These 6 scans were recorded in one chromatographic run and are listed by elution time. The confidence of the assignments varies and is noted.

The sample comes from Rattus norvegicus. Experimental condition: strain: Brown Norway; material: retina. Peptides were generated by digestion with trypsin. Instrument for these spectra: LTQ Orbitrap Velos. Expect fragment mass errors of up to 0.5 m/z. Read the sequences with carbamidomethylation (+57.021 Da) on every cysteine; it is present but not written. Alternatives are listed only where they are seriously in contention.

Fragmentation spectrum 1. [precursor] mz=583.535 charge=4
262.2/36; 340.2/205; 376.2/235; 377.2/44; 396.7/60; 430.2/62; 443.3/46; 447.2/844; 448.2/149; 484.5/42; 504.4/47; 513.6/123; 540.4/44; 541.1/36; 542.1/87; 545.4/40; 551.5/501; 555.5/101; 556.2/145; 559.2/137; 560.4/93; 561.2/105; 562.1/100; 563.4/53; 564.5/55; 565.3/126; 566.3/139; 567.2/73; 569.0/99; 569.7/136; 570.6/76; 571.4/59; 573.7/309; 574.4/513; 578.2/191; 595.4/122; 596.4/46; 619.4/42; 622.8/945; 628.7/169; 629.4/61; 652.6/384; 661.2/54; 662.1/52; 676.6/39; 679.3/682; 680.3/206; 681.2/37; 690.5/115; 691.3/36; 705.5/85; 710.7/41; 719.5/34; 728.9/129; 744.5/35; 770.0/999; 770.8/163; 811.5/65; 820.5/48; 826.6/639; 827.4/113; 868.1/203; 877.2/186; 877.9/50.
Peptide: KVTKPHLCSADGDEITMANSR via the M+1 peak (very high, 99%)
From protein: Lengsin (Lgsn, Q7TT51)
Location: 34-54
Neutral mass: 2330.111 Da (M+1 peak)
Residues whose order the peaks leave open: K1-H6, L7-D13, S20-R21
Peak identities:
262.2/36 y2; 340.2/205 y6 2+; 376.2/235 y3; 377.2/44 y3 iso1; 396.7/60 ?; 430.2/62 ?; 443.3/46 ?; 447.2/844 y4; 448.2/149 y4 iso1; 484.5/42 ?; 504.4/47 ?; 513.6/123 ?; 540.4/44 ?; 541.1/36 ?; 542.1/87 ?; 545.4/40 ?; 551.5/501 b15 3+; 555.5/101 ?; 556.2/145 ?; 559.2/137 ?; 560.4/93 ?; 561.2/105 y5-NH3; 562.1/100 ?; 563.4/53 ?; 564.5/55 ?; 565.3/126 ?; 566.3/139 ?; 567.2/73 ?; 569.0/99 ?; 569.7/136 ?; 570.6/76 ?; 571.4/59 ?; 573.7/309 ?; 574.4/513 ?; 578.2/191 y5; 595.4/122 ?; 596.4/46 ?; 619.4/42 ?; 622.8/945 ?; 628.7/169 ?; 629.4/61 ?; 652.6/384 b18 3+; 661.2/54 ?; 662.1/52 ?; 676.6/39 ?; 679.3/682 y6; 680.3/206 y6 iso1; 681.2/37 ?; 690.5/115 b19 3+; 691.3/36 ?; 705.5/85 b13 2+; 710.7/41 ?; 719.5/34 ?; 728.9/129 ?; 744.5/35 ?; 770.0/999 b14 2+; 770.8/163 ?; 811.5/65 ?; 820.5/48 y15 2+; 826.6/639 b15 2+; 827.4/113 ?; 868.1/203 b16-H2O 2+; 877.2/186 b16 2+; 877.9/50 ?.

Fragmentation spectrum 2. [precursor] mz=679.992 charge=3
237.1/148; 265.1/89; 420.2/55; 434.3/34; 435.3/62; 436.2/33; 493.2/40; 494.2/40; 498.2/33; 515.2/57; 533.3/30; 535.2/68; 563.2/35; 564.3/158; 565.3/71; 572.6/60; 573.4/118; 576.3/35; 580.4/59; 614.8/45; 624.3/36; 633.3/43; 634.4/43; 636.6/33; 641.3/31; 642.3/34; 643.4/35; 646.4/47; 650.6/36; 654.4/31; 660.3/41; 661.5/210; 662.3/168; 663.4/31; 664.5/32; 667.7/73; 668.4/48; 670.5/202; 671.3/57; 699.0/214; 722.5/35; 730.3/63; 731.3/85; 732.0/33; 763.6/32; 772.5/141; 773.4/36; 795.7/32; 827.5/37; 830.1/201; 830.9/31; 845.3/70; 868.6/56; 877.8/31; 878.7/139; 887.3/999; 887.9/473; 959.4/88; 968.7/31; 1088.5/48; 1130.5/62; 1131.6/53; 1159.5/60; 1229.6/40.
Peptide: TYNDFGTQAHTGQLQ(deam)SIR (very low, 15%); TYNDFGTQ(deam)AHTGQLQSIR (very low, 15%); TYNDFGTQAHTGQ(deam)LQSIR (very low, 10%); TYN(deam)DFGTQAHTGQLQSIR (very low, 5%)
Neutral mass: 2036.954 Da
Peak identities, assuming the first:
237.1/148 a2; 265.1/89 b2; 420.2/55 ?; 434.3/34 ?; 435.3/62 ?; 436.2/33 ?; 493.2/40 ?; 494.2/40 b4; 498.2/33 ?; 515.2/57 ?; 533.3/30 ?; 535.2/68 ?; 563.2/35 ?; 564.3/158 ?; 565.3/71 ?; 572.6/60 ?; 573.4/118 ?; 576.3/35 ?; 580.4/59 ?; 614.8/45 ?; 624.3/36 b5-NH3; 633.3/43 ?; 634.4/43 ?; 636.6/33 ?; 641.3/31 b5; 642.3/34 ?; 643.4/35 ?; 646.4/47 ?; 650.6/36 ?; 654.4/31 ?; 660.3/41 ?; 661.5/210 ?; 662.3/168 ?; 663.4/31 ?; 664.5/32 ?; 667.7/73 ?; 668.4/48 ?; 670.5/202 ?; 671.3/57 ?; 699.0/214 ?; 722.5/35 ?; 730.3/63 ?; 731.3/85 ?; 732.0/33 ?; 763.6/32 ?; 772.5/141 ?; 773.4/36 ?; 795.7/32 ?; 827.5/37 ?; 830.1/201 ?; 830.9/31 ?; 845.3/70 ?; 868.6/56 ?; 877.8/31 ?; 878.7/139 y16-H2O 2+; 887.3/999 y16 2+; 887.9/473 ?; 959.4/88 ?; 968.7/31 ?; 1088.5/48 ?; 1130.5/62 ?; 1131.6/53 ?; 1159.5/60 ?; 1229.6/40 ?.

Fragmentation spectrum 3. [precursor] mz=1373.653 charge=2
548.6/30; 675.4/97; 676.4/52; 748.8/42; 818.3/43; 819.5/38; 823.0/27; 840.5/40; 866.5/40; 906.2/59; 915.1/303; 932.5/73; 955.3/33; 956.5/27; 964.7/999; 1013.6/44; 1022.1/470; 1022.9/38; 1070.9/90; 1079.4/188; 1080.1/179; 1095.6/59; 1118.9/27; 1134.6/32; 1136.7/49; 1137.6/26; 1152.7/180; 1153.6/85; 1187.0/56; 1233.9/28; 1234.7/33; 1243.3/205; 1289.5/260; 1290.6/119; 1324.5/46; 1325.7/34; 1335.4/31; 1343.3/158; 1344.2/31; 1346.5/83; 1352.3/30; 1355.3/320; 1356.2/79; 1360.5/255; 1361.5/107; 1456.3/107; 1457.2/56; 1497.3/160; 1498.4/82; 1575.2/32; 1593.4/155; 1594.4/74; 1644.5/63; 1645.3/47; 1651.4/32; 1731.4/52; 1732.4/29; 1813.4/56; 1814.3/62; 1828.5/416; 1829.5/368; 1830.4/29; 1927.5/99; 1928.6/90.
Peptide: MEIVDDDVPSFHAHGYQEKVSSVR via the M+1 peak (very high, 99%)
From protein: Beta-crystallin B2 (Crybb2, P62697)
Location: 122-145
Neutral mass: 2745.291 Da (M+1 peak)
Residues whose order the peaks leave open: M1-E2, I3-D5, Q17-E18, K19-R24
Peak identities:
548.6/30 ?; 675.4/97 y6; 676.4/52 y6 iso1; 748.8/42 ?; 818.3/43 ?; 819.5/38 ?; 823.0/27 ?; 840.5/40 ?; 866.5/40 ?; 906.2/59 ?; 915.1/303 y16 2+ or y8-NH3; 932.5/73 y8; 955.3/33 ?; 956.5/27 ?; 964.7/999 y17 2+; 1013.6/44 ?; 1022.1/470 y18 2+; 1022.9/38 ?; 1070.9/90 ?; 1079.4/188 y19 2+; 1080.1/179 ?; 1095.6/59 y9; 1118.9/27 ?; 1134.6/32 ?; 1136.7/49 ?; 1137.6/26 ?; 1152.7/180 ?; 1153.6/85 ?; 1187.0/56 ?; 1233.9/28 ?; 1234.7/33 ?; 1243.3/205 y22 2+; 1289.5/260 y11; 1290.6/119 y11 iso1; 1324.5/46 ?; 1325.7/34 ?; 1335.4/31 ?; 1343.3/158 ?; 1344.2/31 ?; 1346.5/83 ?; 1352.3/30 ?; 1355.3/320 ?; 1356.2/79 ?; 1360.5/255 y12; 1361.5/107 y12 iso1; 1456.3/107 b13; 1457.2/56 b13 iso1; 1497.3/160 y13; 1498.4/82 y13 iso1; 1575.2/32 ?; 1593.4/155 b14; 1594.4/74 b14 iso1; 1644.5/63 y14; 1645.3/47 y14 iso1; 1651.4/32 ?; 1731.4/52 y15; 1732.4/29 y15 iso1; 1813.4/56 b16; 1814.3/62 b16 iso1; 1828.5/416 y16; 1829.5/368 y16 iso1; 1830.4/29 ?; 1927.5/99 y17; 1928.6/90 y17 iso1.

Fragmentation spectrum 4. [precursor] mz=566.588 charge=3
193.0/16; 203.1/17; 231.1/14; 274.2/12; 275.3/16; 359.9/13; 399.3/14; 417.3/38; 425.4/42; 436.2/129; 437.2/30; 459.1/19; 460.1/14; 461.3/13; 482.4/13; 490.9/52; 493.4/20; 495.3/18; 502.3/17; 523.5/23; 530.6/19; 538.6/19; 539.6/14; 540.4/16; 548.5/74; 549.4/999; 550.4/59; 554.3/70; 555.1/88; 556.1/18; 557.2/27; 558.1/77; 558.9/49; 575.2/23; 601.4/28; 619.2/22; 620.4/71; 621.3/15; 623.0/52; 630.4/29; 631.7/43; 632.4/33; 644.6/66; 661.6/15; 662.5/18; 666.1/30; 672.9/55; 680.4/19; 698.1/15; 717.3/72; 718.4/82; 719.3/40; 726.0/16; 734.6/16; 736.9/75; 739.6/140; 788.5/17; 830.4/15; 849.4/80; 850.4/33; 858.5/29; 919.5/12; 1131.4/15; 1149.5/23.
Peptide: MVVECVMN(deam)NAICTR (low, 50%); MVVECVMNN(deam)AICTR (low, 45%)
From protein: Fatty acid-binding protein 5 (Fabp5, P55053)
Location: 116-129
Neutral mass: 1696.742 Da
Peak identities, assuming the first:
193.0/16 ?; 203.1/17 ?; 231.1/14 ?; 274.2/12 ?; 275.3/16 ?; 359.9/13 ?; 399.3/14 ?; 417.3/38 ?; 425.4/42 ?; 436.2/129 y3; 437.2/30 y3 iso1; 459.1/19 ?; 460.1/14 ?; 461.3/13 ?; 482.4/13 ?; 490.9/52 y8 2+; 493.4/20 ?; 495.3/18 ?; 502.3/17 ?; 523.5/23 ?; 530.6/19 ?; 538.6/19 ?; 539.6/14 ?; 540.4/16 ?; 548.5/74 ?; 549.4/999 y4; 550.4/59 y4 iso1; 554.3/70 ?; 555.1/88 ?; 556.1/18 ?; 557.2/27 ?; 558.1/77 ?; 558.9/49 ?; 575.2/23 b10 2+; 601.4/28 ?; 619.2/22 b5; 620.4/71 ?; 621.3/15 ?; 623.0/52 b11-H2O 2+; 630.4/29 ?; 631.7/43 ?; 632.4/33 ?; 644.6/66 ?; 661.6/15 ?; 662.5/18 ?; 666.1/30 ?; 672.9/55 ?; 680.4/19 ?; 698.1/15 ?; 717.3/72 y6-NH3; 718.4/82 b6; 719.3/40 b6 iso1; 726.0/16 ?; 734.6/16 ?; 736.9/75 ?; 739.6/140 ?; 788.5/17 ?; 830.4/15 ?; 849.4/80 ?; 850.4/33 ?; 858.5/29 ?; 919.5/12 ?; 1131.4/15 ?; 1149.5/23 b10.

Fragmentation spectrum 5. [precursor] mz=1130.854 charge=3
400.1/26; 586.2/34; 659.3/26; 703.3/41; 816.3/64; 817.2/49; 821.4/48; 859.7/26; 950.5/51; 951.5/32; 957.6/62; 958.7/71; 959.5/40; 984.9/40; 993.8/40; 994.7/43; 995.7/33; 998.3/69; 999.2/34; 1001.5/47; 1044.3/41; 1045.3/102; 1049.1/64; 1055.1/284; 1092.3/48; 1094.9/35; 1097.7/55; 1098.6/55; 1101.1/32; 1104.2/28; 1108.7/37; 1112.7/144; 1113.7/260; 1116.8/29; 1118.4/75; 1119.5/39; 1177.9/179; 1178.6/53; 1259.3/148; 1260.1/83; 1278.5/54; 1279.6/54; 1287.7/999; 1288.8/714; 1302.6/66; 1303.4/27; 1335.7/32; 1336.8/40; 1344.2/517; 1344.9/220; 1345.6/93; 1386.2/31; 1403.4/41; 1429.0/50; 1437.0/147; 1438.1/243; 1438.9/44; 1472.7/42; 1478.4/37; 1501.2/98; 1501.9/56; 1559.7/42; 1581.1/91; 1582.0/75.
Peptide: VECGAWIGYEHTSFCGQQFILERGEYPR via the M+1 peak (very high, 99%)
From protein: Beta-crystallin A3 (Cryba1, P14881)
Location: 68-95
Neutral mass: 3389.540 Da (M+1 peak)
Residues whose order the peaks leave open: V1-E2, G4-A5, E10-H11, T12-S13, F14-Q18, F19-E25, P27-R28
Peak identities:
400.1/26 ?; 586.2/34 ?; 659.3/26 ?; 703.3/41 b6; 816.3/64 b7; 817.2/49 ?; 821.4/48 ?; 859.7/26 ?; 950.5/51 y15 2+; 951.5/32 ?; 957.6/62 ?; 958.7/71 ?; 959.5/40 ?; 984.9/40 ?; 993.8/40 ?; 994.7/43 ?; 995.7/33 ?; 998.3/69 ?; 999.2/34 ?; 1001.5/47 ?; 1044.3/41 ?; 1045.3/102 ?; 1049.1/64 ?; 1055.1/284 ?; 1092.3/48 ?; 1094.9/35 ?; 1097.7/55 ?; 1098.6/55 ?; 1101.1/32 ?; 1104.2/28 ?; 1108.7/37 ?; 1112.7/144 ?; 1113.7/260 ?; 1116.8/29 ?; 1118.4/75 ?; 1119.5/39 ?; 1177.9/179 y19 2+; 1178.6/53 ?; 1259.3/148 y20 2+; 1260.1/83 ?; 1278.5/54 ?; 1279.6/54 y10; 1287.7/999 y21 2+; 1288.8/714 ?; 1302.6/66 b11; 1303.4/27 b11 iso1; 1335.7/32 ?; 1336.8/40 ?; 1344.2/517 y22 2+; 1344.9/220 ?; 1345.6/93 ?; 1386.2/31 ?; 1403.4/41 ?; 1429.0/50 ?; 1437.0/147 y23 2+; 1438.1/243 ?; 1438.9/44 ?; 1472.7/42 ?; 1478.4/37 b25 2+; 1501.2/98 y25 2+; 1501.9/56 ?; 1559.7/42 b26 2+; 1581.1/91 y26 2+; 1582.0/75 ?.

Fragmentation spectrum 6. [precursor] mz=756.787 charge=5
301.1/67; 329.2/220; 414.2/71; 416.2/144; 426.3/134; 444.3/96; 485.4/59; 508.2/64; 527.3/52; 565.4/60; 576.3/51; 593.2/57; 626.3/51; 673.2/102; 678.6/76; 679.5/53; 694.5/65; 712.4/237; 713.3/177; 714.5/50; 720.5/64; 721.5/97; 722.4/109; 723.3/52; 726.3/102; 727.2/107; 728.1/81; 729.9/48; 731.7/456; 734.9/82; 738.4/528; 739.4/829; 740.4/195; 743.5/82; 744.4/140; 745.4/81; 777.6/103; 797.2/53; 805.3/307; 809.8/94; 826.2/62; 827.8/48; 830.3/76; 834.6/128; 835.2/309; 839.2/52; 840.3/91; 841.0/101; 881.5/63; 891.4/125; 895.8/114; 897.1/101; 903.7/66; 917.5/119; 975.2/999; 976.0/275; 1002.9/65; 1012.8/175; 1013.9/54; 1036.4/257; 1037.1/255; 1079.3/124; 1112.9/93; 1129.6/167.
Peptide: ISGWTQALPDMVVSHLFGKEEIHSNVEVVHTYR via the M+1 peak (high, 85%)
Neutral mass: 3778.899 Da (M+1 peak)
Residues whose order the peaks leave open: I1-W4, T5-Q6, P9-H15, L16-V29, H30-R33
Peak identities:
301.1/67 ?; 329.2/220 ?; 414.2/71 ?; 416.2/144 a4; 426.3/134 b4-H2O; 444.3/96 b4; 485.4/59 ?; 508.2/64 ?; 527.3/52 b5-H2O; 565.4/60 ?; 576.3/51 y4; 593.2/57 ?; 626.3/51 ?; 673.2/102 b6; 678.6/76 ?; 679.5/53 ?; 694.5/65 ?; 712.4/237 ?; 713.3/177 ?; 714.5/50 ?; 720.5/64 ?; 721.5/97 ?; 722.4/109 ?; 723.3/52 ?; 726.3/102 b7-H2O; 727.2/107 ?; 728.1/81 ?; 729.9/48 ?; 731.7/456 ?; 734.9/82 ?; 738.4/528 ?; 739.4/829 ?; 740.4/195 ?; 743.5/82 ?; 744.4/140 b7; 745.4/81 b7 iso1; 777.6/103 ?; 797.2/53 ?; 805.3/307 ?; 809.8/94 ?; 826.2/62 ?; 827.8/48 ?; 830.3/76 ?; 834.6/128 ?; 835.2/309 ?; 839.2/52 ?; 840.3/91 ?; 841.0/101 ?; 881.5/63 ?; 891.4/125 ?; 895.8/114 ?; 897.1/101 ?; 903.7/66 ?; 917.5/119 ?; 975.2/999 y25 3+; 976.0/275 ?; 1002.9/65 ?; 1012.8/175 y26 3+; 1013.9/54 ?; 1036.4/257 y27 3+; 1037.1/255 ?; 1079.3/124 y18 2+; 1112.9/93 y29 3+; 1129.6/167 ?.